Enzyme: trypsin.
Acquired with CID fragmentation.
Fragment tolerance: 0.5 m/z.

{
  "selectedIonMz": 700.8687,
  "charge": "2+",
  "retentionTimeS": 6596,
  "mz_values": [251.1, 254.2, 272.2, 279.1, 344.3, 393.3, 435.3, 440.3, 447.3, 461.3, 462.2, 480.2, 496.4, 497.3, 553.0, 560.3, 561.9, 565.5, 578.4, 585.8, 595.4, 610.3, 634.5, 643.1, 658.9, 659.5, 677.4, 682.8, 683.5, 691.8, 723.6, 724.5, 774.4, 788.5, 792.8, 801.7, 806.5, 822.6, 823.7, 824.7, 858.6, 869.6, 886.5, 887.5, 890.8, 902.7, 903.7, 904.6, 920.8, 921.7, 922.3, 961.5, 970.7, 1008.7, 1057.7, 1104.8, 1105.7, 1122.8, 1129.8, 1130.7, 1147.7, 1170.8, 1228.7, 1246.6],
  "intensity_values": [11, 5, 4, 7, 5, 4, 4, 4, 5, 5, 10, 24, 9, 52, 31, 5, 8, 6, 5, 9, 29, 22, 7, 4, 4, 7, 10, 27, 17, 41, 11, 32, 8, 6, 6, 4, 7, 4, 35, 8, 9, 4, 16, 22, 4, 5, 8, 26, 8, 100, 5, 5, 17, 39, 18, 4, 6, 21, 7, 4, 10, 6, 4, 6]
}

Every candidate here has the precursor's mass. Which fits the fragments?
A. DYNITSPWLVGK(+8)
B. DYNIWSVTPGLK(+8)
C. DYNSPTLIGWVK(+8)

C fits best. The number of matched b and y ions is 8 for A, 8 for B and 19 for C.

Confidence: very high, 99%
Fragment matches:
921.7,y8+
497.3,y4+
691.8,precursor-H2O++
1008.7,y9+
553.0,y10-H2O++
904.6,b8+
480.2,b4+
610.3,y5+
887.5,b8-NH3+
1122.8,y10+
886.5,b8-H2O+
723.6,y6+
251.1,a2+
462.2,b4-H2O+
1147.7,b10+
903.7,y8-H2O+
774.4,b7-NH3+
806.5,y7-H2O+
279.1,b2+
1246.6,b11+
1105.7,y10-NH3+
461.3,y8++
961.5,b9+
560.3,b5-NH3+
254.2,y2+
1228.7,b11-H2O+
1104.8,y10-H2O+
393.3,b3+
440.3,y3+